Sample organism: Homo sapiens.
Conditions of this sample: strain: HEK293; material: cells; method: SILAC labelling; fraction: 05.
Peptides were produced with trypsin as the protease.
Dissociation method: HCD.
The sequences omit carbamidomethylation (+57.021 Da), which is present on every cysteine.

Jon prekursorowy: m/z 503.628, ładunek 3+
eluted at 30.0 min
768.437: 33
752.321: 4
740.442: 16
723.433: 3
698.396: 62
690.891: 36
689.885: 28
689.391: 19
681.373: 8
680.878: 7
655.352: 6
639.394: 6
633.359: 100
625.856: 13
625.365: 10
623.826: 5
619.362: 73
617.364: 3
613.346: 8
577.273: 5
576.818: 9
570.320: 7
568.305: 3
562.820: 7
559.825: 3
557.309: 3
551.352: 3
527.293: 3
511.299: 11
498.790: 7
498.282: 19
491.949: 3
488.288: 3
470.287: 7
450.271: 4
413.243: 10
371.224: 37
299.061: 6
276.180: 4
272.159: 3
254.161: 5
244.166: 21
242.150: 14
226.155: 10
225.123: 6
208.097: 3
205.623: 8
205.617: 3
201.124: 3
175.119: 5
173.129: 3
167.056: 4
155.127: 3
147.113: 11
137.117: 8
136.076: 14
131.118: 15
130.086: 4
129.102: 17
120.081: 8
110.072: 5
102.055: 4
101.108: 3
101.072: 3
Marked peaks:
147.11	y1
244.17	y2
488.29	y4
371.22	y6++
698.40	y11++
242.15	b2
639.39	b5
768.44	b6
511.30	b8++
559.83	b9++
633.36	b10++
129.10	y1-H2O
130.09	y1-NH3
226.16	y2-H2O
625.37	y10-H2O++
625.86	y10-NH3++
689.39	y11-H2O++
689.89	y11-NH3++
225.12	b2-NH3
740.44	a6
254.16	int(PR)
498.28	int(PRPF)
527.29	int(LQRE)
101.07	imm. Q
101.11	imm. K
102.06	imm. E
120.08	imm. F
What it could be:
1) IQLQREPRPFPK (confidence 98%)
Elemental formula: C69H113N21O17; Calculated monoisotopic mass: 1507.8623 Da; Cleavages seen: 8 of 11; Organism: Homo sapiens; Observed mass: 1507.862 Da; Order not shown by the fragments: L3-R5, P7-R8